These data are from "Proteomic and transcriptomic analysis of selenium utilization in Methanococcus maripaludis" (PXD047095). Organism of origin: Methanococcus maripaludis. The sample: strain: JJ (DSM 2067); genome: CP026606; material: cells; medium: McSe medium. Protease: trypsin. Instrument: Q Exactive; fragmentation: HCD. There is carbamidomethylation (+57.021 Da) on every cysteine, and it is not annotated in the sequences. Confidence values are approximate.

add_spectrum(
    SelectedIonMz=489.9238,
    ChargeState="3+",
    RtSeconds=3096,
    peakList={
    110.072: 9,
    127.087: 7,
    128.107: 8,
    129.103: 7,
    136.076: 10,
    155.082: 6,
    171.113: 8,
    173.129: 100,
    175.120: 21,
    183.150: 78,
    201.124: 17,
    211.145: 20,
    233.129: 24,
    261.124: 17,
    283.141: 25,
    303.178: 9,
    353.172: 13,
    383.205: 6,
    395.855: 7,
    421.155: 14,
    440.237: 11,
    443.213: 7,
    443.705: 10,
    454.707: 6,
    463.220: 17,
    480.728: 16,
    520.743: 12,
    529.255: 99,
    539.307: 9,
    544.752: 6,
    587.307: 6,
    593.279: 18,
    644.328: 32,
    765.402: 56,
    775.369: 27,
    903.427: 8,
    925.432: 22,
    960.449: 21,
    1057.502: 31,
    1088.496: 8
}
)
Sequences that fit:
  TVPLPGQMGFHQR (prob. 0.99)
PTMs: none | Molecular formula: C65H102N20O17S | Calculated mass: 1466.7453 Da | Explained intensity: 68% | Cleavages seen: 10 of 12 | Species: Methanococcus maripaludis | Neutral mass: 1466.750 Da
Fragment annotation:
- 110.072: imm(H)
- 127.087: int. PG-28
- 155.082: int. PG
- 173.129: a2
- 175.120: y1
- 183.150: int. PL-28
- 201.124: b2
- 211.145: int. PL
- 283.141: int. PGQ
- 303.178: y2
- 440.237: y3
- 443.705: y7-17^2
- 480.728: y8^2
- 520.743: y9-17^2
- 529.255: y9^2
- 587.307: y4
- 644.328: y5
- 775.369: y6
- 903.427: y7
- 960.449: y8
- 1057.502: y9